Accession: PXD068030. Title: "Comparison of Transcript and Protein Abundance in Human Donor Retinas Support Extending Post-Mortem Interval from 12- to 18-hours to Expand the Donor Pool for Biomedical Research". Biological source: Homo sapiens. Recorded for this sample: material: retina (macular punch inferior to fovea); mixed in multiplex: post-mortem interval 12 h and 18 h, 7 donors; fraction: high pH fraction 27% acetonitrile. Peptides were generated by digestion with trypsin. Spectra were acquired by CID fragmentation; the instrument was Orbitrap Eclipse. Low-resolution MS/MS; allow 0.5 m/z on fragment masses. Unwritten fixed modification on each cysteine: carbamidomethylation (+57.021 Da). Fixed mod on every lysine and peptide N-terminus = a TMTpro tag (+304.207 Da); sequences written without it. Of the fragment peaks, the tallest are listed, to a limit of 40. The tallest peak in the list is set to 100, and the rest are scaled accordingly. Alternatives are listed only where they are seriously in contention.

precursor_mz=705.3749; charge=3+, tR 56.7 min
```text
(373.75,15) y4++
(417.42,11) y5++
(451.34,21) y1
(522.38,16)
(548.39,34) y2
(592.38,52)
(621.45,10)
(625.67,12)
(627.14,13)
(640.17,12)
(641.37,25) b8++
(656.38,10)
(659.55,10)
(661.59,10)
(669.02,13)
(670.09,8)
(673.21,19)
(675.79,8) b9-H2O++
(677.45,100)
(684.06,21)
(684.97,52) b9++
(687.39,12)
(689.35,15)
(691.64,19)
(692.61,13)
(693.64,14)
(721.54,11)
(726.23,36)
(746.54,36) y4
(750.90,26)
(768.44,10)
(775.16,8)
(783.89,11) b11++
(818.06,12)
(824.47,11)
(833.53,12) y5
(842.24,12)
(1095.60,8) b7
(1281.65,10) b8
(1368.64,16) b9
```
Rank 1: ITCTEEGWSPTPK
Match confidence: 0.90
PTMs: only the fixed ones; Molecular formula: C81[13C]14H150N18[15N]4O29S; Precursor mass error: +0.8 ppm; Explained intensity: 34%; Backbone bonds with an ion: 5 of 12; Measured neutral mass: 2113.103 Da